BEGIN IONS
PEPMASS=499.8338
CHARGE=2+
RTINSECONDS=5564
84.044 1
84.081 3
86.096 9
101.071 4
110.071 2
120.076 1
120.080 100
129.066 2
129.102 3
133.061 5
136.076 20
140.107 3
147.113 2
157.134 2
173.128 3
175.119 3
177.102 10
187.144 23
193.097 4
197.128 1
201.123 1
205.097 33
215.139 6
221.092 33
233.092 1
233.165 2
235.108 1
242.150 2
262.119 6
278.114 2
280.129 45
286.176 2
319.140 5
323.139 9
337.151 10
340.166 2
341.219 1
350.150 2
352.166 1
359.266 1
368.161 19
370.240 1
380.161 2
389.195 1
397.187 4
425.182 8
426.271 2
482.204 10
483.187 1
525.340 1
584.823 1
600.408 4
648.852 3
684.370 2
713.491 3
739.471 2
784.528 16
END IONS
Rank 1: TIAIGK[Propionyl]VLK (confidence 0.75) or none of these (confidence 0.25)
Precursor neutral mass: 997.653 Da
Marked peaks: 84.081 = imm K-NH3; 86.096 = imm L/I; 129.102 = y_1-H2O; 147.113 = y_1; 187.144 = a_2; 197.128 = b_2-H2O; 215.139 = b_2; 286.176 = b_3; 359.266 = y_3; 370.240 = b_7++; 600.408 = y_5; 713.491 = y_6; 739.471 = b_7; 784.528 = y_7

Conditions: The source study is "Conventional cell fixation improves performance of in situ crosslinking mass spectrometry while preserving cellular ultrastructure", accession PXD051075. Species listed for the study: Escherichia coli and Homo sapiens. The sample: strain: A549; material: cells; treatment: 4% formaldehyde fixation; dose: 1 mM labeling reagent; time: 30 min labeling; medium: Ham's F-12K with 10% FBS. Enzyme: trypsin. MS2 spectra: HCD, acquired on Orbitrap Eclipse.